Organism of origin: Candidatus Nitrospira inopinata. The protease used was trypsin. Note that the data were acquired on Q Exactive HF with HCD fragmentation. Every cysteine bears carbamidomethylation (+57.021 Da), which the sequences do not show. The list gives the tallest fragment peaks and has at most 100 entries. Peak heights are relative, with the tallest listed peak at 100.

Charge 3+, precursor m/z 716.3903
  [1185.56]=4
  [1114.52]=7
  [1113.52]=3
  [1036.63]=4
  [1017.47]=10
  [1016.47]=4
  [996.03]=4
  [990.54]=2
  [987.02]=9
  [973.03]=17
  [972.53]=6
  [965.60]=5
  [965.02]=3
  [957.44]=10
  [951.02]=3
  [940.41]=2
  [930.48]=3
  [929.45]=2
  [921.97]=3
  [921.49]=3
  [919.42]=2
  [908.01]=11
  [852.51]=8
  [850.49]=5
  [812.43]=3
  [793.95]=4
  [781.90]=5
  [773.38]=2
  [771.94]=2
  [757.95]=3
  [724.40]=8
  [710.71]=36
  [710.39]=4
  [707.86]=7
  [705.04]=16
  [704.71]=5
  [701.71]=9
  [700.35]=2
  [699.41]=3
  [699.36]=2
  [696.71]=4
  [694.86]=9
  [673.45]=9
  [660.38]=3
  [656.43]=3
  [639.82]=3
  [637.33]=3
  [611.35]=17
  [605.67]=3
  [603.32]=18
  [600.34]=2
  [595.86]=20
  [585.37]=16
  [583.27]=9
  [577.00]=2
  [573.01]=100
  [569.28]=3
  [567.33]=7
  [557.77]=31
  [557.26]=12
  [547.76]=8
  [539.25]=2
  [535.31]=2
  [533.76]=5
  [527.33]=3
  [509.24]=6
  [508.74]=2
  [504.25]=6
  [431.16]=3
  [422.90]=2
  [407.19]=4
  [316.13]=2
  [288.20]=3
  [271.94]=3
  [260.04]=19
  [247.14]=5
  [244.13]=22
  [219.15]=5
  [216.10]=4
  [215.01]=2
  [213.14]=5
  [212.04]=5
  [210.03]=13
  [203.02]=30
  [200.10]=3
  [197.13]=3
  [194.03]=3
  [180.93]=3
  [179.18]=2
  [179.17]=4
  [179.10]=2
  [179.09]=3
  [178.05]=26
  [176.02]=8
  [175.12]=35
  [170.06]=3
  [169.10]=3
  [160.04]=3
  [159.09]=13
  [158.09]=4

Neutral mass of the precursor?
Evaluating 3 × (m/z − 1.00728) gives 2146.149 Da.

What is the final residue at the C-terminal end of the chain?
Arginine (R)

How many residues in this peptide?
A total of 17 residues.

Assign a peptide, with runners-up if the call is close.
{"WEDIRQEHAIQRPVTLR": "99%"}

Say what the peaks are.
y1-NH3: 158.09
W immonium: 159.09
y1: 175.12
y2: 288.20
b2: 316.13
b3: 431.16
y9++: 527.33
b8-NH3++: 539.25
b8++: 547.76
y14+++: 573.01
b9++: 583.27
y5: 585.37
y10++: 595.86
y15+++: 611.35
b10++: 639.82
y11++: 660.38
b5: 700.35
precursor-H2O+++: 710.39
precursor-NH3+++: 710.71
b12-NH3++: 773.38
b12++: 781.90
y13-NH3++: 793.95
y14-NH3++: 850.49
y7-NH3: 852.51
y15-NH3++: 908.01
b15-NH3++: 921.97
a7: 929.45
b15++: 930.48
b7-NH3: 940.41
b7: 957.44
y8-NH3: 965.60
y16-NH3++: 972.53
b16++: 987.02
y9-NH3: 1036.63